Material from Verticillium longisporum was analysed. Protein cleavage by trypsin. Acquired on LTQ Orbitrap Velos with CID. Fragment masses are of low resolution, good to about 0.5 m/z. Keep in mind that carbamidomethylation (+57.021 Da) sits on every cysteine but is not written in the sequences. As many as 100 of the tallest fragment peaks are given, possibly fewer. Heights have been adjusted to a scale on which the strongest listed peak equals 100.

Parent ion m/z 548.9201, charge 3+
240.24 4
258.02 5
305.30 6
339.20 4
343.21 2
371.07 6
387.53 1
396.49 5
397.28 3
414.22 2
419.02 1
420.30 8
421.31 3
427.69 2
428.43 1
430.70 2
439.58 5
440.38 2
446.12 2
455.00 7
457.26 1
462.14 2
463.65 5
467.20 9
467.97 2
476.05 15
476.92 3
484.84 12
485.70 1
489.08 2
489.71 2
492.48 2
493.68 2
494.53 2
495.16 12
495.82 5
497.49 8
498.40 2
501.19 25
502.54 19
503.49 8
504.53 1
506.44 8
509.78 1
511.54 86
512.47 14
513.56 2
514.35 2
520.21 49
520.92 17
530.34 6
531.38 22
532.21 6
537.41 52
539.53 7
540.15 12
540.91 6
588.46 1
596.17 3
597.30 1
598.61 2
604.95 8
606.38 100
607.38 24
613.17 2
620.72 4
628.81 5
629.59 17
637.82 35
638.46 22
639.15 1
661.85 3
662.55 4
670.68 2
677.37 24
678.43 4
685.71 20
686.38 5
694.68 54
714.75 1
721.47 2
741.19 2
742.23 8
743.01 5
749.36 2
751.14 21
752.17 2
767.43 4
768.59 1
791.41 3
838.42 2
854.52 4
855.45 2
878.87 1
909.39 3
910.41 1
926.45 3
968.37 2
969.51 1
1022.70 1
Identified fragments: 305.30 = y3 +TGK, 420.30 = y4 +D, 606.38 = y6 +GE, 677.37 = y7 +A, 791.41 = y8 +N, 637.82 = y13 2+, 694.68 = y14 2+ +I, 751.14 = y15 2+ +L, 501.19 = y15 3+, 258.02 = b3 +GSL, 767.43 = b8, 854.52 = b9 +S, 968.37 = b10 +N, 484.84 = b10 2+, 520.21 = b11 2+ +A, 511.54 = b11-H2O 2+, 537.41 = a6, 421.31 = y4 isotope, 607.38 = y6 isotope, 678.43 = y7 isotope, 768.59 = b8 isotope, 855.45 = b9 isotope, 969.51 = b10 isotope
Possible identities:
- GSLIGHSDSNAGEDTGK	0.99
Mods: none
Mass error: -0.1 ppm
Share of listed intensity explained: 58%
Observed mass: 1643.738 Da
Stretches of unproven order: G1-S2, G5-D8, G12-E13, T15-K17